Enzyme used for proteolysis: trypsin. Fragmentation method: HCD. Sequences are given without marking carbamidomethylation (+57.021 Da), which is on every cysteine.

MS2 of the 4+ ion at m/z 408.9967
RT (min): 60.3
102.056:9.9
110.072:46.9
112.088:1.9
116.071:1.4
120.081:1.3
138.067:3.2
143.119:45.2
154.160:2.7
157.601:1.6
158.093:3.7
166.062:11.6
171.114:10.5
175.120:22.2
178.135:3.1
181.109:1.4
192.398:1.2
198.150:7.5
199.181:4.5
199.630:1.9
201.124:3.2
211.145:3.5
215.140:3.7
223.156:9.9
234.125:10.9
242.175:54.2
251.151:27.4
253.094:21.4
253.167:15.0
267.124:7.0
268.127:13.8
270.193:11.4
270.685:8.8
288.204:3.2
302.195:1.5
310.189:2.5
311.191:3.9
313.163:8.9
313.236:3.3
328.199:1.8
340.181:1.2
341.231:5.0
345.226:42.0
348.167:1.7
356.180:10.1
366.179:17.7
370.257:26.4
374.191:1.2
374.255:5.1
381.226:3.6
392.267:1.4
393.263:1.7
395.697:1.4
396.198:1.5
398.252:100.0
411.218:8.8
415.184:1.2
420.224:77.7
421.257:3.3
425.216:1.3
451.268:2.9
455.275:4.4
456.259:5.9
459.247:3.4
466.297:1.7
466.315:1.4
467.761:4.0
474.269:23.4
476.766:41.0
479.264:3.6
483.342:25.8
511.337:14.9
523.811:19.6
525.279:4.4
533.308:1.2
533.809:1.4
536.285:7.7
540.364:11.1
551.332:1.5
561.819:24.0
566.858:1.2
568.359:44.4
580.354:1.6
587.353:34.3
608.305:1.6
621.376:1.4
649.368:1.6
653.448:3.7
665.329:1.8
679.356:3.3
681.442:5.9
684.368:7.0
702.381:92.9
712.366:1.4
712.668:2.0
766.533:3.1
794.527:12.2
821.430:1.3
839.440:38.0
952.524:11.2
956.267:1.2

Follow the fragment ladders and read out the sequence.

The precursor, m/z 408.9967 with charge state 4+, has neutral mass 1631.958 Da.

Reading from the C-terminal end, the y series starts at water plus a proton (19.018):
y1 175.120: +156.102 = R
y2 288.204: +113.084 = L/I
y3 345.226: +57.022 = G
y4 474.269: +129.043 = E
y5 587.353: +113.084 = L/I
y6 702.381: +115.028 = D
y7 839.440: +137.059 = H
y8 952.524: +113.084 = L/I
Interval from the last y ion to the full peptide (MH+): 680.44 = a gap, not read here

b-ion ladder, read starting at the N-terminus, from a single proton (1.007):
b2 270.193: +269.186 = possibly L/I + R (order not shown)
b3 341.231: +71.038 = A
b4 398.252: +57.021 = G
b5 511.337: +113.085 = L/I
b6 568.359: +57.022 = G
b7 681.442: +113.083 = L/I
b8 794.527: +113.085 = L/I

That gives <269.186>AGLGLLHDLEGLR; these steps do not settle the rest. Read L as L or I.

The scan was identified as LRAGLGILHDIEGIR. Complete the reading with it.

269.186: LR, 269.185 by calculation
Total: 1631.947 Da calculated, 1631.958 Da from the precursor.

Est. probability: 0.99
Matched peaks: {"102.06": "immonium E", "110.07": "immonium H", "112.09": "immonium R-NH3", "143.12": "internal GL-CO", "158.09": "y1-NH3", "171.11": "internal GL", "175.12": "y1", "199.63": "b4++", "223.16": "internal LH-CO", "251.15": "internal LH", "253.09": "internal HD", "253.17": "b2-NH3", "270.19": "b2", "288.20": "y2", "313.24": "a3", "328.20": "y3-NH3", "341.23": "b3", "345.23": "y3", "366.18": "internal LHD", "370.26": "a4", "381.23": "b4-NH3", "398.25": "b4", "411.22": "y7-H2O++", "415.18": "internal DIEG", "420.22": "y7++", "421.26": "internal GILH", "456.26": "y4-H2O", "466.30": "b9++", "467.76": "y8-H2O++", "474.27": "y4", "476.77": "y8++", "479.26": "internal ILHD", "483.34": "a5", "511.34": "b5", "523.81": "b10++", "533.31": "y9++", "533.81": "y9++ M+1", "540.36": "a6", "551.33": "b6-NH3", "561.82": "y10++", "568.36": "b6", "580.35": "b11++", "587.35": "y5", "653.45": "a7", "681.44": "b7", "684.37": "y6-H2O", "702.38": "y6", "766.53": "a8", "794.53": "b8", "821.43": "y7-H2O", "839.44": "y7", "952.52": "y8"}